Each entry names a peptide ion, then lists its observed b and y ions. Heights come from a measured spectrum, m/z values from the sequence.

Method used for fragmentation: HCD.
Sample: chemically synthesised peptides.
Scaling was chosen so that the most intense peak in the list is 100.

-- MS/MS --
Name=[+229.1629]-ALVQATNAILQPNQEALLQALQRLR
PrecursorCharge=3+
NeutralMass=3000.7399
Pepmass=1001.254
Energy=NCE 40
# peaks
175.119:44.8% [y1]
288.203:13.8% [y2]
301.207:68.9% [b1]
414.291:86.2% [b2]
444.304:5.2% [y3]
499.317:5.2% [y8++]
513.360:74.1% [b3]
591.378:19.0% [y10++]
641.418:81.1% [b4]
685.447:5.2% [y5]
712.456:51.7% [b5]
756.484:8.6% [y6]
813.503:34.5% [b6]
825.476:36.2% [y14++]
884.542:6.9% [y7]
889.505:8.6% [y15++]
927.546:53.5% [b7]
946.047:15.5% [y16++]
998.583:100.0% [b8]
1002.589:6.9% [y17++]
1038.108:6.9% [y18++]
1111.667:46.6% [b9]
1145.653:10.3% [y20++]
1181.172:15.5% [y21++]
1181.748:19.0% [y10]
1224.751:22.4% [b10]
1245.201:8.6% [y22++]
1294.735:17.2% [y23++]
1352.810:8.6% [b11]
1649.945:17.2% [y14]

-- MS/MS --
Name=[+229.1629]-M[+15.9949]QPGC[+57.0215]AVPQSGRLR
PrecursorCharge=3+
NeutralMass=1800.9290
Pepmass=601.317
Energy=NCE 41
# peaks
175.119:34.0% [y1]
251.166:1.0% [y4++]
288.203:7.0% [y2]
294.682:3.0% [y5++]
358.712:2.0% [y6++]
377.206:11.0% [b1]
407.238:69.0% [y7++]
444.304:2.0% [y3]
456.772:6.0% [y8++]
492.291:4.0% [y9++]
501.326:4.0% [y4]
505.264:52.0% [b2]
588.358:11.0% [y5]
600.817:3.0% [y11++]
602.317:2.0% [b3]
649.343:28.0% [y12++]
659.338:21.0% [b4]
713.373:6.0% [y13++]
716.416:9.0% [y6]
813.469:100.0% [y7]
819.369:16.0% [b5]
890.406:15.0% [b6]
912.537:5.0% [y8]
983.574:4.0% [y9]
989.475:2.0% [b7]
1143.605:2.0% [y10]
1200.627:2.0% [y11]
1297.679:4.0% [y12]

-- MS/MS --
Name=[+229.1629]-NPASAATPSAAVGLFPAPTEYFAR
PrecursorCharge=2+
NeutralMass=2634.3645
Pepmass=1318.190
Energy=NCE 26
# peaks
175.119:8.0% [y1]
246.156:3.0% [y2]
344.213:48.0% [b1]
393.224:4.0% [y3]
512.303:18.0% [b3]
556.288:10.0% [y4]
599.335:17.0% [b4]
670.372:23.0% [b5]
741.409:38.0% [b6]
786.378:3.0% [y6]
842.457:100.0% [b7]
883.431:21.0% [y7]
1026.542:4.0% [b9]
1051.521:51.0% [y9]
1097.579:11.0% [b10]
1146.587:21.0% [y23++]
1168.616:12.0% [b11]
1198.589:24.0% [y10]
1267.684:18.0% [b12]
1311.673:4.0% [y11]
1368.695:23.0% [y12]
1437.790:13.0% [b14]
1467.763:5.0% [y13]
1538.800:5.0% [y14]
1584.858:18.0% [b15]
1793.922:18.0% [y17]
1894.970:5.0% [y18]
1966.007:4.0% [y19]

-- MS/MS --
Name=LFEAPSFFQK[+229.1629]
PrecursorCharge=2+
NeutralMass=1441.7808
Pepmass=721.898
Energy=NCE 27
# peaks
261.160:42.0% [b2]
376.276:20.0% [y1]
390.202:33.0% [b3]
461.239:24.0% [b4]
491.782:96.0% [y6++]
504.334:16.0% [y2]
527.300:37.0% [y7++]
591.821:7.0% [y8++]
645.324:2.0% [b6]
651.403:29.0% [y3]
665.356:4.0% [y9++]
792.393:6.0% [b7]
798.471:6.0% [y4]
885.503:11.0% [y5]
939.461:3.0% [b8]
982.556:100.0% [y6]
1053.593:13.0% [y7]
1182.636:9.0% [y8]

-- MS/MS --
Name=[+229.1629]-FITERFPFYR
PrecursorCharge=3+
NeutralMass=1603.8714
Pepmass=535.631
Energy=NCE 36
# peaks
175.119:82.0% [y1]
291.655:25.0% [y4++]
338.182:10.0% [y2]
365.190:4.0% [y5++]
377.239:32.0% [b1]
438.761:62.0% [b5++]
443.240:37.0% [y6++]
485.251:18.0% [y3]
490.323:39.0% [b2]
507.761:4.0% [y7++]
512.295:28.0% [b6++]
558.285:5.0% [y8++]
560.821:8.0% [b7++]
582.303:100.0% [y4]
591.370:29.0% [b3]
614.827:12.0% [y9++]
634.355:48.0% [b8++]
715.887:23.0% [b9++]
720.413:25.0% [b4]
729.372:44.0% [y5]
876.514:1.0% [b5]
1267.704:2.0% [b8]

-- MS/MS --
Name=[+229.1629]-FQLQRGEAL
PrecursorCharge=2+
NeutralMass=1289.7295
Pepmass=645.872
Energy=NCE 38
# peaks
132.102:32.0% [y1]
203.139:44.0% [y2]
377.239:63.0% [b1]
389.203:3.0% [y4]
451.774:53.0% [b5++]
480.285:40.0% [b6++]
505.297:100.0% [b2]
544.806:80.0% [b7++]
545.304:87.0% [y5]
580.325:38.0% [b8++]
618.381:76.0% [b3]
673.363:22.0% [y6]
746.440:57.0% [b4]
786.447:24.0% [y7]
914.505:39.0% [y8]

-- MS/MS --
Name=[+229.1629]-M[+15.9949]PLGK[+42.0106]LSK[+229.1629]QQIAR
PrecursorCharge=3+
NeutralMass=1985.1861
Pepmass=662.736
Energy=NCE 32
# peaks
175.119:55.0% [y1]
246.156:7.0% [y2]
359.240:5.0% [y3]
377.206:67.0% [b1]
407.738:9.0% [b5++]
464.280:2.0% [b6++]
486.811:6.0% [y6++]
487.299:7.0% [y4]
507.796:1.0% [b7++]
530.327:9.0% [y7++]
586.869:10.0% [y8++]
615.357:6.0% [y5]
671.922:4.0% [y9++]
686.425:9.0% [b8++]
700.433:13.0% [y10++]
750.455:8.0% [b9++]
756.975:4.0% [y11++]
805.501:100.0% [y12++]
814.469:14.0% [b5]
871.026:5.0% [b11++]
906.544:11.0% [b12++]
1059.647:3.0% [y7]
1172.731:2.0% [y8]

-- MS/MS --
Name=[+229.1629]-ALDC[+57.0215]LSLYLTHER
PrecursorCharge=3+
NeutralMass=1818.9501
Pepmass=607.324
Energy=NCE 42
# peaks
175.119:32.0% [y1]
221.114:6.0% [y3++]
271.638:5.0% [y4++]
301.207:20.0% [b1]
304.162:12.0% [y2]
328.180:3.0% [y5++]
409.711:2.0% [y6++]
414.291:26.0% [b2]
441.220:17.0% [y3]
529.318:100.0% [b3]
542.268:46.0% [y4]
655.352:40.0% [y5]
689.349:77.0% [b4]
802.433:17.0% [b5]
818.416:47.0% [y6]
889.465:30.0% [b6]
931.500:18.0% [y7]
1002.549:7.0% [b7]
1018.532:19.0% [y8]

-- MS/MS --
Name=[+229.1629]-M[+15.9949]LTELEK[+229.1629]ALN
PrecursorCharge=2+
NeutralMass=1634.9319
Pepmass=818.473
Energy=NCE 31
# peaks
133.061:1.0% [y1]
246.145:2.0% [y2]
377.206:29.0% [b1]
490.290:12.0% [b2]
591.337:8.0% [b3]
660.386:29.0% [b7++]
674.440:23.0% [y4]
695.904:57.0% [b8++]
752.446:100.0% [b9++]
803.482:11.0% [y5]
833.464:5.0% [b5]
916.567:12.0% [y6]
962.507:6.0% [b6]
1045.609:9.0% [y7]
1146.657:9.0% [y8]
1259.741:8.0% [y9]

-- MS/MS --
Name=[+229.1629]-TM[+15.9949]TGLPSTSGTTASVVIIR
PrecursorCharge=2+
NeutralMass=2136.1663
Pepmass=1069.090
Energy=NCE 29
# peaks
175.119:13.0% [y1]
288.203:3.0% [y2]
331.218:10.0% [b1]
401.287:4.0% [y3]
478.253:4.0% [b2]
500.355:3.0% [y4]
579.301:4.0% [b3]
599.424:2.0% [y5]
636.322:8.0% [b4]
694.891:2.0% [y14++]
749.406:37.0% [b5]
757.493:4.0% [y7]
858.541:4.0% [y8]
933.491:2.0% [b7]
959.588:2.0% [y9]
1016.610:8.0% [y10]
1034.539:3.0% [b8]
1103.642:8.0% [y11]
1121.571:2.0% [b9]
1178.592:2.0% [b10]
1204.690:6.0% [y12]
1279.640:2.0% [b11]
1291.722:4.0% [y13]
1388.774:100.0% [y14]
1451.725:2.0% [b13]
1501.858:6.0% [y15]
1558.880:17.0% [y16]
1659.928:7.0% [y17]
1736.894:2.0% [b16]
1806.963:2.0% [y18]
1963.062:2.0% [b18]

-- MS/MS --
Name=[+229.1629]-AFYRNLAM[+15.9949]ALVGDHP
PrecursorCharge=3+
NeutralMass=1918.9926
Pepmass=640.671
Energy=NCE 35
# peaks
116.071:42.4% [y1]
253.130:11.9% [y2]
301.207:6.8% [b1]
384.224:6.8% [b4++]
425.178:3.4% [y4]
441.245:5.1% [b5++]
448.276:5.1% [b2]
497.787:3.4% [b6++]
524.246:1.7% [y5]
533.306:8.5% [b7++]
606.823:13.6% [b8++]
611.339:6.8% [b3]
642.342:35.6% [b9++]
698.884:39.0% [b10++]
708.367:3.4% [y7]
748.418:20.3% [b11++]
767.440:6.8% [b4]
776.929:13.6% [b12++]
834.443:100.0% [b13++]
902.972:3.4% [b14++]
994.567:1.7% [b6]
1065.604:3.4% [b7]